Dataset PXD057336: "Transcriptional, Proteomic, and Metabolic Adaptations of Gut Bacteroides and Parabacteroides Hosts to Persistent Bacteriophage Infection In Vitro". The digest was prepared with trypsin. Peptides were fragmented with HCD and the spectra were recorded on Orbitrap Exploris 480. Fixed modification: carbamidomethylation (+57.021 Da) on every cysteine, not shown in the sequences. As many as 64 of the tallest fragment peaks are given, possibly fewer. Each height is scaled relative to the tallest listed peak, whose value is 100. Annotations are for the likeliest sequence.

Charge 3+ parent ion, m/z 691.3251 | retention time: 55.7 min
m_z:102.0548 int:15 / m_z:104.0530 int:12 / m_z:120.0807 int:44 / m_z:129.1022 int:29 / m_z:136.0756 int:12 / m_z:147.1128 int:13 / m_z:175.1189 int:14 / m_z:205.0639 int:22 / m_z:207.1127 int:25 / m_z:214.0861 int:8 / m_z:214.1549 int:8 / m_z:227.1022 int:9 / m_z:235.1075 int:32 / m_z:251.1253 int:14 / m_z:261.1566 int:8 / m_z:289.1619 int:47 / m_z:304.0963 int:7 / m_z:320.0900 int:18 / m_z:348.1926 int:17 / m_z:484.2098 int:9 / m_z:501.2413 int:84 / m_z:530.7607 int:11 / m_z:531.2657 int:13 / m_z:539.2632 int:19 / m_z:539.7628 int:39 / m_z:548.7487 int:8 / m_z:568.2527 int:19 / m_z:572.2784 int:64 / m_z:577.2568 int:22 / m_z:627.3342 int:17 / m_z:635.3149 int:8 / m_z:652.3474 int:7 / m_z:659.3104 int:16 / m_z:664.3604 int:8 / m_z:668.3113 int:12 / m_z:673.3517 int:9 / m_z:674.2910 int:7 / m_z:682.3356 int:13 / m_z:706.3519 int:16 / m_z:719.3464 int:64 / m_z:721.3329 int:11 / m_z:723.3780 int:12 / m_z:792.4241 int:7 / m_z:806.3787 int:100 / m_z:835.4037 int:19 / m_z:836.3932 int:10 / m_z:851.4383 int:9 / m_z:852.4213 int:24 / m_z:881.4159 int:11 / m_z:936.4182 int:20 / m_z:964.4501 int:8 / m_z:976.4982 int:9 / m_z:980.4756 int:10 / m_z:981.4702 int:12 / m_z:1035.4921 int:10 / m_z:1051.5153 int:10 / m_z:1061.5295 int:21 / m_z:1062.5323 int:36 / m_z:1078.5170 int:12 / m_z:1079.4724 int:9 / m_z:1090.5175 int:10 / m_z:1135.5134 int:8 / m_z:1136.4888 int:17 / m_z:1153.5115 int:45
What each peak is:
102.05  immonium E
120.08  immonium F
175.12  y1
207.11  internal SF-CO
214.15  a2
235.11  internal SF
251.13  y4^2+
289.16  y2
348.19  internal LSF
484.21  y4-NH3
501.24  y4
548.75  b10^2+
568.25  b11-H2O^2+
572.28  y5
577.26  b11^2+
635.31  b6-NH3
652.35  b6
668.31  b13-H2O^2+
706.35  b7-NH3
719.35  y6
723.38  b7
806.38  y7
852.42  b8
981.47  b9
1079.47  b10-NH3
1136.49  b11-NH3
1153.51  b11
Interpretation: QITHTAAEEDGLSFAPDNR (high)
Mods: none
Formula: C87H134N26O33
Share of listed intensity explained: 59%
Measured neutral mass: 2070.953 Da